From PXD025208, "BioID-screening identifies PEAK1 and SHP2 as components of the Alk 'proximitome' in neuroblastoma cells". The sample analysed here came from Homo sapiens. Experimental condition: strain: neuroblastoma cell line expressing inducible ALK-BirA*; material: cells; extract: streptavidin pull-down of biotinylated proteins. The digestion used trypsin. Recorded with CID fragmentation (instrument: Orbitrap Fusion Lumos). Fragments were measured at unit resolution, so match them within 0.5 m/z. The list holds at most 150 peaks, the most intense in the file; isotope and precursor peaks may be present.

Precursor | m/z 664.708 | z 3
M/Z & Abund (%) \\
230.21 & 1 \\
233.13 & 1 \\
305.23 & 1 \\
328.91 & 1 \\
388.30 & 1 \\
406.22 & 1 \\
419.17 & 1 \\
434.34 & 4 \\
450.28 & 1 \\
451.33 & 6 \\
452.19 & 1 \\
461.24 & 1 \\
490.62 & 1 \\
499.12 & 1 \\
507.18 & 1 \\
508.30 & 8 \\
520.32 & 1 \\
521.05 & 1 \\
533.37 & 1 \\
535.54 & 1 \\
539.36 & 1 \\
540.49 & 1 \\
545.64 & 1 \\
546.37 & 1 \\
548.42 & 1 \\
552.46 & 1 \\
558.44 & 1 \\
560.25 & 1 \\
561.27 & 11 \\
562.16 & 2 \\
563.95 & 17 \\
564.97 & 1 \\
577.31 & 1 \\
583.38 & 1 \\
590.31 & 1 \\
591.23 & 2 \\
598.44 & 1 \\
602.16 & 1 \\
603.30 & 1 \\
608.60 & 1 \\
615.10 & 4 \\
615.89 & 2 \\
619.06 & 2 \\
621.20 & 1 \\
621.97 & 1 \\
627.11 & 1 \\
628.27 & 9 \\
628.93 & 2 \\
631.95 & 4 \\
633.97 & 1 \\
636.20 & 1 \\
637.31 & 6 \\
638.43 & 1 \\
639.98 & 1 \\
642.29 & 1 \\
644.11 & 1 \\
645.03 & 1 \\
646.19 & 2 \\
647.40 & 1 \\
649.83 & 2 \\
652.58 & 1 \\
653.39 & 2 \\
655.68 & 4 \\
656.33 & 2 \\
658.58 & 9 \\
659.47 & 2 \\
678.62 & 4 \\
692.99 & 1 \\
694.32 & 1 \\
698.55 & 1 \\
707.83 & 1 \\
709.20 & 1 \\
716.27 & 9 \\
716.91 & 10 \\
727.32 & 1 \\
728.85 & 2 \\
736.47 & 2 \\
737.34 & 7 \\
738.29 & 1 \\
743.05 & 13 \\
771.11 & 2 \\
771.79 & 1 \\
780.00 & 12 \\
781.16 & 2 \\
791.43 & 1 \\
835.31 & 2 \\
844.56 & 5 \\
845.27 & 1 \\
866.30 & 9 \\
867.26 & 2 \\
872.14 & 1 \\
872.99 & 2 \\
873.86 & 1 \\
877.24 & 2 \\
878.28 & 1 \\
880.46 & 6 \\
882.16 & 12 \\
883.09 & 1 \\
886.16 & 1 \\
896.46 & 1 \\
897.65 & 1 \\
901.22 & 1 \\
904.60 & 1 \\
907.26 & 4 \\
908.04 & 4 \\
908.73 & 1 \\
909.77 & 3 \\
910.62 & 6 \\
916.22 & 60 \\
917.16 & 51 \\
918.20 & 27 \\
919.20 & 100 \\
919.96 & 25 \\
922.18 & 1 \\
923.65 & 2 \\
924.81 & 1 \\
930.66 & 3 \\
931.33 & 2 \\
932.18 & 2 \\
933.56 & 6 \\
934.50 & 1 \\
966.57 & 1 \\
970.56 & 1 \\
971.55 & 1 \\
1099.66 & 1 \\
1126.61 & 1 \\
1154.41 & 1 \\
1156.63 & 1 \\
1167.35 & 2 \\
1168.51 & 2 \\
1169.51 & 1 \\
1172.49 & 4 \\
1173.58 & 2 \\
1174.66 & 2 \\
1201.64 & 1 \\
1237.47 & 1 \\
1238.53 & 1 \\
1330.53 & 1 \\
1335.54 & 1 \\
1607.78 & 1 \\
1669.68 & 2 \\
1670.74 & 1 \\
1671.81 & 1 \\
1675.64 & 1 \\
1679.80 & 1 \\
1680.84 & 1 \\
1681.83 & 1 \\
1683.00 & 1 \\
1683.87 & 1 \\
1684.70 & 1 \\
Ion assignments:
* 451.33 = y1 +K(tmtpro)
* 508.30 = y2 +G
* 637.31 = y3 +E
* 563.95 = y5^2 +GK(tmtpro)
* 628.27 = y6^2 +E
* 780.00 = y9^2 +SSE
* 737.34 = b4
* 866.30 = b5 +E
* 678.62 = b7^2 +GK(tmtpro)
* 743.05 = b8^2 +E
* 658.58 = precursor-H2O^3
* 452.19 = y1 isotope
* 638.43 = y3 isotope
* 738.29 = b4 isotope
* 867.26 = b5 isotope
Best candidate: (tmtpro)-ESSEEGK(tmtpro)EGK(tmtpro)
Est. probability: 99%
Intensity explained: 18%
Cleavages seen: 6 of 9
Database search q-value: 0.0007
Precursor neutral mass: 1991.102 Da
Order not shown by the fragments: S2-E4, G6-K7